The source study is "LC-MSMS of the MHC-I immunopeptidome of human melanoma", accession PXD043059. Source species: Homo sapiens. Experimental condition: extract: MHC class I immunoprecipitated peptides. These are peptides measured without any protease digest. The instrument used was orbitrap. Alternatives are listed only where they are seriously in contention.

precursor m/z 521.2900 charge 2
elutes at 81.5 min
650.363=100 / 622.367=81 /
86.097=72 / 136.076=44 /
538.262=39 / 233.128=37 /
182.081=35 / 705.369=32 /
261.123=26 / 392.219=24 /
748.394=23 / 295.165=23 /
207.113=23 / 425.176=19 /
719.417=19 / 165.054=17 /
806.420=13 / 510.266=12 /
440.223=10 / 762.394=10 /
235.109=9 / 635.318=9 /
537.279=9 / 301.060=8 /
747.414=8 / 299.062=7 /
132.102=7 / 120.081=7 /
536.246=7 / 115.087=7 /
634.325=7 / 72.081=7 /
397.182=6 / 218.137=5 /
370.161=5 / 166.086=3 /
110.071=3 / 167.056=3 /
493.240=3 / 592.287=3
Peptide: APRDPIPYL
How sure: 0.99
Mods: none; Chemical formula: C49H76N12O13; Error: -0.0 ppm; Intensity explained: 51%; Bonds covered: 5 of 8; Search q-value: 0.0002; Precursor neutral mass: 1040.565 Da; Order not fixed by the main ion series: A1-D4
Peaks accounted for: {"y1 +L": 132.102, "y2 +Y": 295.165, "y3 +P": 392.219, "b4": 440.223, "b5 +P": 537.279, "b6 +I": 650.363, "b7 +P": 747.414, "a6": 622.367, "a7": 719.417, "imm L/I": 86.097, "imm Y": 136.076}